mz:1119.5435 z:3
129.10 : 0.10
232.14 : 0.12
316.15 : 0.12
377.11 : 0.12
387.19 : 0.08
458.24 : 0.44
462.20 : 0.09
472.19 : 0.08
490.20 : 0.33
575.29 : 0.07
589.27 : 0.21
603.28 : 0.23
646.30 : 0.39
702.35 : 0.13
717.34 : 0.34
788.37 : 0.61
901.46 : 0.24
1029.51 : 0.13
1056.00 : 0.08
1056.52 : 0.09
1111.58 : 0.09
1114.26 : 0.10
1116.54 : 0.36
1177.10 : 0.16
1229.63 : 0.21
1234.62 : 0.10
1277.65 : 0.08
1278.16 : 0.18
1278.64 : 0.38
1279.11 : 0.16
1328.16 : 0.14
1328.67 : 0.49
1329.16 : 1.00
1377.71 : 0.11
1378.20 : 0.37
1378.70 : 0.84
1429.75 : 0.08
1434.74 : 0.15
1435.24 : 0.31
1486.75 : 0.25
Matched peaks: 232.14 y2 +GR | 458.24 y4 +PE | 589.27 y5 +M | 646.30 y6 +G | 717.34 y7 +A | 788.37 y8 +A | 901.46 y9 +I | 1029.51 y10 +Q | 1116.54 y11 +S | 1229.63 y12 +I | 1429.75 y14 +SI | 1328.16 y25(2+) | 316.15 b3 +LSD | 387.19 b4 +A | 490.20 b5 +C | 603.28 b6 +I | 702.35 b7 +V | 472.19 b5-H2O | 1056.00 b20-NH3(2+) | 462.20 a5 | 575.29 a6 | 377.11 SDAC internal
Rank 1: LSDACIVTSDNPRSEEPLSIISQIAAGMPEGR (90%)
Formula: C140H234N40O51S2 | Matched intensity: 48% | Measured neutral mass: 3355.609 Da | Residues the ladder does not order: L1-D3, T8-L18, S19-I20, P29-E30, G31-R32

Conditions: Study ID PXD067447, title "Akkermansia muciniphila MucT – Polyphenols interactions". The sample was obtained from Akkermansia muciniphila ATCC BAA-835. The sample: strain: MucT (ATCC BAA-835); material: cells; medium: basal medium; treatment: vehicle control; time: 21 h. The digestion used trypsin. Acquisition: HCD on Orbitrap Exploris 480.